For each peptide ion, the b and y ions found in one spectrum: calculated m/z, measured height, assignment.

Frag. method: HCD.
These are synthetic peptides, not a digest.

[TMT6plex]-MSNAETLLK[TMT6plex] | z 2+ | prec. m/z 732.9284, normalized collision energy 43
361.2107[36%] "b1"; 376.2757[100%] "y1"; 448.2427[19%] "b2"; 489.3598[24%] "y2"; 562.2856[27%] "b3"; 602.4438[8%] "y3"; 633.3228[17%] "b4"; 703.4915[10%] "y4"; 762.3654[30%] "b5"; 832.5341[6%] "y5";
863.4130[24%] "b6"; 903.5712[4%] "y6"; 976.4971[8%] "b7"; 1089.5812[3%] "b8"; 1104.6462[4%] "y8"

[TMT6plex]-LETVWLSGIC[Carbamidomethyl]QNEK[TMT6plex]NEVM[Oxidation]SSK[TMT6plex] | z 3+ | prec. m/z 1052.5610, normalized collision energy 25
343.2543[29%] "b1"; 376.2757[24%] "y1"; 472.2969[32%] "b2"; 550.3398[15%] "y3"; 573.3445[20%] "b3"; 672.4130[62%] "b4"; 697.3752[17%] "y4"; 698.8972[29%] "y8^2"; 796.4436[17%] "y5"; 858.4922[32%] "b5";
964.4845[48%] "y12^2"; 971.5764[33%] "b6"; 1021.0266[73%] "y13^2"; 1049.5372[58%] "y14^2"; 1058.6084[32%] "b7"; 1059.0769[21%] "b14^2"; 1093.0533[80%] "y15^2"; 1116.0984[15%] "b15^2"; 1180.6196[39%] "b16^2"; 1228.7139[26%] "b9";
1230.1539[24%] "b17^2"; 1242.6350[100%] "y17^2"; 1292.1692[23%] "y18^2"; 1303.6716[18%] "b18^2"; 1342.6930[48%] "y19^2"; 1407.2144[24%] "y20^2"

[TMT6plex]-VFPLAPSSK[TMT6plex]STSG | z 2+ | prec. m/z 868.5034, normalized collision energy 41
329.2386[100%] "b1"; 476.3070[63%] "b2"; 490.2665[4%] "y8^2"; 573.3598[9%] "b3"; 686.4438[24%] "b4"; 693.4315[3%] "b9^2"; 708.4089[9%] "y5"; 757.4810[16%] "b5"; 787.4713[2%] "b11^2"; 795.4410[11%] "y6";
882.4730[5%] "y7"; 979.5258[61%] "y8"; 1050.5629[19%] "y9"; 1163.6470[5%] "y10"; 1260.6997[17%] "y11"; 1407.7681[6%] "y12"

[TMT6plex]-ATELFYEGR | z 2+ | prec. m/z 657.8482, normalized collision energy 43
175.1190[53%] "y1"; 232.1404[87%] "y2"; 301.2073[31%] "b1"; 361.1830[8%] "y3"; 402.2550[16%] "b2"; 524.2463[13%] "y4"; 531.2976[100%] "b3"; 644.3817[81%] "b4"; 671.3148[10%] "y5"; 784.3988[21%] "y6";
791.4501[47%] "b5"; 913.4414[5%] "y7"; 954.5134[7%] "b6"; 1014.4891[9%] "y8"

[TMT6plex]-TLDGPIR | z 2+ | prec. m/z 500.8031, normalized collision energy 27
175.1190[20%] "y1"; 331.2179[3%] "b1"; 442.2773[100%] "y4"; 559.3289[51%] "b3"; 616.3503[4%] "b4"; 826.4872[4%] "b6"

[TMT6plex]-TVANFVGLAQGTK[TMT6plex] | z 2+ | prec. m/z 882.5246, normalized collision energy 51
331.2179[100%] "b1"; 376.2757[18%] "y1"; 430.2863[51%] "b2"; 477.3234[6%] "y2"; 501.3234[38%] "b3"; 534.3448[8%] "y3"; 615.3663[46%] "b4"; 662.4034[1%] "y4"; 717.4193[2%] "y12^2"; 733.4406[2%] "y5";
762.4348[10%] "b5"; 861.5032[3%] "b6"; 903.5461[1%] "y7"; 918.5247[3%] "b7"